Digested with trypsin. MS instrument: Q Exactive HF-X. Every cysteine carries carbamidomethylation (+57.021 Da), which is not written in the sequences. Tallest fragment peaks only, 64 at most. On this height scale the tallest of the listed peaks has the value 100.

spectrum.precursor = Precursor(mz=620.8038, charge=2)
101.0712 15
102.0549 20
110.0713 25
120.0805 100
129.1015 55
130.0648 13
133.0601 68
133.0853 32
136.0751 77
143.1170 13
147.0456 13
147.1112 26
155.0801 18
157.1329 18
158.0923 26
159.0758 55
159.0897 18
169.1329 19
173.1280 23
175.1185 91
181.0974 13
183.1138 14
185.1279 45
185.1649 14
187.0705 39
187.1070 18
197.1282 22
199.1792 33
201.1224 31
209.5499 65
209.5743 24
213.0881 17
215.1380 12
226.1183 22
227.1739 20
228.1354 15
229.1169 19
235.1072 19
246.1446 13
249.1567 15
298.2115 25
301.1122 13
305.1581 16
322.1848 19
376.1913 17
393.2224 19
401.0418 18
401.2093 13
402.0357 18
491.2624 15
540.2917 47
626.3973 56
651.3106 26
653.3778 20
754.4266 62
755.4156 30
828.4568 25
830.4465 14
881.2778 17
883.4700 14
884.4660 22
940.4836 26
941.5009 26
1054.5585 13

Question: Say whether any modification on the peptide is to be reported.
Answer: No, nothing to report.

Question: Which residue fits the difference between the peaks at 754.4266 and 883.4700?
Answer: The interval measures 129.0434 and matches glutamate (E), residue mass 129.0426.

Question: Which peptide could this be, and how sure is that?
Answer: DANGETLFAFR - 0.99

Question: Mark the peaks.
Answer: {"imm. E": 102.0549, "imm. F": 120.0805, "y_1-NH3": 158.0923, "a_2": 159.0758, "y_1": 175.1185, "b_2": 187.0705, "b_3": 301.1122, "y_2-NH3": 305.1581, "y_2": 322.1848, "y_3-NH3": 376.1913, "y_3": 393.2224, "y_4": 540.2917, "y_5": 653.3778, "y_6": 754.4266, "y_7": 883.4700, "y_8": 940.4836}

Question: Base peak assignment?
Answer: m/z 120.0805 represents imm. F, namely the immonium ion of phenylalanine.

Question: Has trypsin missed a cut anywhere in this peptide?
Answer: Missed cleavages: none.

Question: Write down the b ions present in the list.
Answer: b2 and b3.